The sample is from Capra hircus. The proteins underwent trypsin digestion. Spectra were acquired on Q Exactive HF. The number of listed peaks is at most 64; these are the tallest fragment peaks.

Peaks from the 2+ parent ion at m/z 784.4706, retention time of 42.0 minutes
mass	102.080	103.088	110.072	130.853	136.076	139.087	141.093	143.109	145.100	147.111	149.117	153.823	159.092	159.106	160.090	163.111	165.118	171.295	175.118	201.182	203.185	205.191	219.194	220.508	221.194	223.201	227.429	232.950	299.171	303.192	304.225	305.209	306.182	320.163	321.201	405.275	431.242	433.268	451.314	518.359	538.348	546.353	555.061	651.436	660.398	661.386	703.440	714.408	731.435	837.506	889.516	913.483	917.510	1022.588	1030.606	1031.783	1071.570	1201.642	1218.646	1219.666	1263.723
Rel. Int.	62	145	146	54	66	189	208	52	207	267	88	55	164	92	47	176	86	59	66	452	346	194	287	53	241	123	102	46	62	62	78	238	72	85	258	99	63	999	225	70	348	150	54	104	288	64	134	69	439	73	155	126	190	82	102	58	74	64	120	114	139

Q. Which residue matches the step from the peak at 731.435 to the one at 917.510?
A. A residue mass of 186.079, that of tryptophan (W), matches the observed gap of 186.075.

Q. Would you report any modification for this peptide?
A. Yes (an iTRAQ 8-plex tag on the N-terminus and an iTRAQ 8-plex tag on K8).

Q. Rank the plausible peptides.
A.
* (+304.21)-QINAWISK(+304.21) [very high, 99%]

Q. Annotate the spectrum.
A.
159.092: imm(W)
299.171: INA internal
305.209: cleaved tag
405.275: a1
433.268: b1
451.314: y1
518.359: a2
538.348: y2
546.353: b2
651.436: y3
660.398: b3
703.440: a4
714.408: b4-NH3
731.435: b4
837.506: y4
889.516: a5
917.510: b5
1022.588: y6
1030.606: b6

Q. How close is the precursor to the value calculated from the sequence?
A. The mass error is -4.9 ppm, as the calculated m/z is 784.4744.

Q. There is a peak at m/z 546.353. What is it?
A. It is b2 at m/z 546.353: the first 2 residues (QI), charge 1+.

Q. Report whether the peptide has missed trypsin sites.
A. No site was missed.